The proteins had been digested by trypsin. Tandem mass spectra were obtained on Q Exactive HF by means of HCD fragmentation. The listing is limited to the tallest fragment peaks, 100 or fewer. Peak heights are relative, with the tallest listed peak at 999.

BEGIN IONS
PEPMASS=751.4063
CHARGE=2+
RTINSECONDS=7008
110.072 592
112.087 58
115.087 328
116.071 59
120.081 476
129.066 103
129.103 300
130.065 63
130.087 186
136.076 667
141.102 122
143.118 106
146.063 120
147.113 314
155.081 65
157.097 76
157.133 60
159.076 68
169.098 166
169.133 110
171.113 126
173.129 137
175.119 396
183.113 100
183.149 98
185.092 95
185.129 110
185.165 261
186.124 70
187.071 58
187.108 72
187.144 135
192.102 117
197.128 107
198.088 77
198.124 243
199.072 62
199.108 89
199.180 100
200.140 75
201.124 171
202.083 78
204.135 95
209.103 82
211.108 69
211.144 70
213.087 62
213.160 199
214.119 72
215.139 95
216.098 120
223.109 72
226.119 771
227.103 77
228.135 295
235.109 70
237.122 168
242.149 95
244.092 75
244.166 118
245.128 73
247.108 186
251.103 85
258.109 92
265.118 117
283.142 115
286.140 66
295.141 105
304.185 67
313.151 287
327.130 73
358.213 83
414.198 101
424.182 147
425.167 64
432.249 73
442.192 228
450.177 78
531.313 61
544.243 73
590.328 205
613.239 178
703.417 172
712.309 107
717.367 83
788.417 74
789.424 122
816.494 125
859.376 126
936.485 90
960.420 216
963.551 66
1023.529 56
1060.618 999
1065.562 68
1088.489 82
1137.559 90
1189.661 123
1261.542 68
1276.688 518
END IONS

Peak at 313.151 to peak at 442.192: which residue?
A gap of 129.041 fits glutamate (E), residue mass 129.043.

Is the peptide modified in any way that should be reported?
Modifications to report: none.

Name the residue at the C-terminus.
R, that is, arginine.

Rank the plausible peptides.
PQSEPFLISASVAR 99%

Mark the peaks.
175.12 y1 +R; 590.33 y6; 703.42 y7 +I; 816.49 y8 +L; 963.55 y9 +F; 1060.62 y10 +P; 1189.66 y11 +E; 1276.69 y12 +S; 226.12 b2 +PQ; 313.15 b3 +S; 442.19 b4 +E; 295.14 b3-18; 424.18 b4-18; 425.17 b4-17; 198.12 a2; 414.20 a4; 358.21 int(PFL); 112.09 Imm-R-17; 120.08 Imm-F

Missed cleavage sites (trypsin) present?
No missed sites.

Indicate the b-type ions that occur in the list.
b2, b3 and b4.

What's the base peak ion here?
m/z 1060.618 is y10: the last 10 residues (PFLISASVAR), charge 1+.

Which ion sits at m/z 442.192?
You are looking at b4 at m/z 442.192, which corresponds to the first 4 residues (PQSE), charge 1+.